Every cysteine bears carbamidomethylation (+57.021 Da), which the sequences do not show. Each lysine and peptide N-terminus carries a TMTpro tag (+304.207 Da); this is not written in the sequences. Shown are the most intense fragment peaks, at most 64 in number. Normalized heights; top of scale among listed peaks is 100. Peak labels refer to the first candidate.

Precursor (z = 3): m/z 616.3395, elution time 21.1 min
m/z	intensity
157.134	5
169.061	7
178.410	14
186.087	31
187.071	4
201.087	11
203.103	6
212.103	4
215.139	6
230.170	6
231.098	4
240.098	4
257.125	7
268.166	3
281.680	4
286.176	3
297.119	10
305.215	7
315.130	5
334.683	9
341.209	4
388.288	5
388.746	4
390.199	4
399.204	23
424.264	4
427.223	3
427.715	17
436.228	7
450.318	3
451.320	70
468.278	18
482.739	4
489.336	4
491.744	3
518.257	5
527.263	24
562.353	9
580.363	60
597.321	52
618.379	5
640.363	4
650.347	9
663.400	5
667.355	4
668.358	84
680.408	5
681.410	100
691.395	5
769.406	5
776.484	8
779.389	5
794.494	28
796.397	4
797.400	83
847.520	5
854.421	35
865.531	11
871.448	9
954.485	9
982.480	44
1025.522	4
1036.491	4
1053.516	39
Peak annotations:
451.320: y1
580.363: y2
681.410: y3
341.209: y3^2
794.494: y4
865.531: y5
468.278: b1
597.321: b2
668.358: b3
797.400: b4
854.421: b5
982.480: b6
1053.516: b7
562.353: y2-H2O
281.680: y2-H2O^2
663.400: y3-H2O
776.484: y4-H2O
388.746: y4-H2O^2
847.520: y5-H2O
424.264: y5-H2O^2
650.347: b3-H2O
779.389: b4-H2O
1036.491: b7-NH3
640.363: a3
769.406: a4
954.485: a6
1025.522: a7
169.061: internal EG-H2O
186.087: internal GQ
187.071: internal EG
201.087: internal EA
203.103: internal TE-CO
215.139: internal LT
231.098: internal TE
257.125: internal GQA
268.166: internal ALT-H2O
286.176: internal ALT
297.119: internal EGQ-H2O
315.130: internal EGQ
305.215: tag ion
Match: YEAEGQALTEK
ID confidence: 0.99
Could also be: -
Share of listed intensity explained: 82%
Bond coverage: 10 of 10
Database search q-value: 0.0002
Taxon: Homo sapiens
Precursor neutral mass: 1845.997 Da
Stretches of unproven order: none

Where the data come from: This sample is of Homo sapiens origin. Recorded for this sample: strain: HCT116; material: cell lysate; extract: soluble fraction after 48-58 °C heat gradient; multiplexed treatments: water control, O-acetyl-ADP-ribose, ADP-ribose, nicotinamide, NAD, AMP (1 mM each). The proteins underwent trypsin digestion. Instrument = Orbitrap Fusion Lumos; fragmentation = HCD.